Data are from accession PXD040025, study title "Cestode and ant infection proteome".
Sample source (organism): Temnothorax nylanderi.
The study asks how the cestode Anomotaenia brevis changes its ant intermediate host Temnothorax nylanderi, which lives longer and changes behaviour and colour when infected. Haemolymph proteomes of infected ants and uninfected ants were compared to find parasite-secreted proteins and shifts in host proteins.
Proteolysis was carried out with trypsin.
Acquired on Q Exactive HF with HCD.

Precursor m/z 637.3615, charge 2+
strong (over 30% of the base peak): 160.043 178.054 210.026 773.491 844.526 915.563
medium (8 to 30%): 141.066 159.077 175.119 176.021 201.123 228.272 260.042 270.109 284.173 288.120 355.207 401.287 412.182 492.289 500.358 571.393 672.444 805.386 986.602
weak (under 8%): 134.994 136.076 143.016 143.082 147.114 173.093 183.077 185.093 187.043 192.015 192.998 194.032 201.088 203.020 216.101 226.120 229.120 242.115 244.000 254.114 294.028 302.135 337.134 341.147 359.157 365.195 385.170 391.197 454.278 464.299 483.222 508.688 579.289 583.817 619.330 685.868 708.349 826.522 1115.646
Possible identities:
* GTEAAATTAVLLR, near certain
Mods: none
Formula: C54H96N16O19
Monoisotopic mass: 1272.7038 Da
Intensity explained: 43%
Cleavages seen: 10 of 12
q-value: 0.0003
Order not fixed by the main ion series: G1-T2
Labelled peaks: {"y1": 175.12, "y3": 401.29, "y4": 500.36, "y5": 571.39, "y6": 672.44, "y7": 773.49, "y8": 844.53, "y9": 915.56, "y10": 986.60, "y11": 1115.65, "b2": 159.08, "b3": 288.12, "b4": 359.16, "y8-H2O": 826.52, "b2-H2O": 141.07, "b3-H2O": 270.11, "b4-H2O": 341.15, "b5-H2O": 412.18, "b6-H2O": 483.22, "internal AA": 143.08, "internal AT": 173.09, "internal EA-H2O": 183.08, "internal EA": 201.09, "internal TEA": 302.14}